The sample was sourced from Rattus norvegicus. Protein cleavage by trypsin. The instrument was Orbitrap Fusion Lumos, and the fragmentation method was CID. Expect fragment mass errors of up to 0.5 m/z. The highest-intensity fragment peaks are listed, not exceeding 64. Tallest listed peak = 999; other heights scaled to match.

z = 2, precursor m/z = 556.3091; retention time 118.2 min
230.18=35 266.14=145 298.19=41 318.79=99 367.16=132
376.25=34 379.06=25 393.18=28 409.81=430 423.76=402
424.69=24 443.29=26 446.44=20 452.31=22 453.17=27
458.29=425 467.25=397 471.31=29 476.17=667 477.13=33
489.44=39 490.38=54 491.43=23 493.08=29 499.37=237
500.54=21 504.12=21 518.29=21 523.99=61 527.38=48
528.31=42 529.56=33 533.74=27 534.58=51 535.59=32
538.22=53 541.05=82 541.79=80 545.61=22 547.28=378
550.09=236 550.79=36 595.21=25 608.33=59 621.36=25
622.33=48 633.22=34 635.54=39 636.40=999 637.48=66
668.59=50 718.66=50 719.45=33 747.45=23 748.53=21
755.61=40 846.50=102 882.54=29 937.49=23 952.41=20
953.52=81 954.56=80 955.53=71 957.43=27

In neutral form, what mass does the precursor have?
A neutral mass of 1110.604 Da follows from (m/z − 1.00728) × 2.

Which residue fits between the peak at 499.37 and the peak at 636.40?
Peak-to-peak difference 137.03; matches histidine (H), residue mass 137.06.

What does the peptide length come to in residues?
It contains 8 residues.

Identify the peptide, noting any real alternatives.
(tmt)-LGVHPLSC(cam) (95%)

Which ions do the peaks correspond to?
- 266.14: y2
- 318.79: b4 2+
- 367.16: b5 2+
- 423.76: b6 2+
- 467.25: b7 2+
- 471.31: a3
- 476.17: y4
- 477.13: y4 isotope
- 499.37: b3
- 500.54: b3 isotope
- 547.28: p-H2O 2+
- 595.21: y5-H2O
- 636.40: b4
- 637.48: b4 isotope
- 846.50: b6